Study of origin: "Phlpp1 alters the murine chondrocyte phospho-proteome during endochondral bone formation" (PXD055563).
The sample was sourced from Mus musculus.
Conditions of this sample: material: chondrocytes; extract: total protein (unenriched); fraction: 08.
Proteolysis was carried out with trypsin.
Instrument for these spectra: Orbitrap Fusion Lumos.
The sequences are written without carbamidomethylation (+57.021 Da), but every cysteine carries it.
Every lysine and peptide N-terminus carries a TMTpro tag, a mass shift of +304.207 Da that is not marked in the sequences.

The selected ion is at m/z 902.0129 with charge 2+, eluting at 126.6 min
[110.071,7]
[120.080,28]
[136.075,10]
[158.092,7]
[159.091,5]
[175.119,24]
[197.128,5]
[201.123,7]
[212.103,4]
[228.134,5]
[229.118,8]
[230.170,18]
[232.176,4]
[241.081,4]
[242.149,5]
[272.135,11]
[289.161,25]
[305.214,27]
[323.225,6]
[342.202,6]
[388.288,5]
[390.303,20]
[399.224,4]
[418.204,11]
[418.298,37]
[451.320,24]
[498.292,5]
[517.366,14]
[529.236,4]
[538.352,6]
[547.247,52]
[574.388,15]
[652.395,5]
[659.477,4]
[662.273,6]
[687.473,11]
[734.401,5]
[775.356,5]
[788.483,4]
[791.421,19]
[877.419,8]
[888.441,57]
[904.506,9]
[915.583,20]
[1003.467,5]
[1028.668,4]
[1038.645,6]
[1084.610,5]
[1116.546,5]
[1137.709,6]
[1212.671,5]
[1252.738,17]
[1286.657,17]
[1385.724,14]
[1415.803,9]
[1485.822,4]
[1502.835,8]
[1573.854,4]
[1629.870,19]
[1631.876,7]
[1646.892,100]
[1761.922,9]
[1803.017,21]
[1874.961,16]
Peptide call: LVGILDILDEENR
Confidence: 0.99
Runners-up: none close
Precursor error: +0.1 ppm
Bond coverage: 12 of 12
Taxon: Mus musculus
Assignments: 158.092 -> y1-NH3, 175.119 -> y1, 201.123 -> internal-LD-CO, 229.118 -> internal-LD, 272.135 -> y2-NH3, 289.161 -> y2, 305.214 -> cleaved tag, 342.202 -> internal-ILD, 390.303 -> a1, 399.224 -> internal-GILD, 418.204 -> y3, 418.298 -> b1, 517.366 -> b2, 529.236 -> y4-H2O, 547.247 -> y4, 574.388 -> b3, 659.477 -> a4, 662.273 -> y5, 687.473 -> b4, 775.356 -> y6, 888.441 -> y7, 915.583 -> b6, 1003.467 -> y8, 1028.668 -> b7, 1116.546 -> y9, 1286.657 -> y11, 1385.724 -> y12, 1803.017 -> parent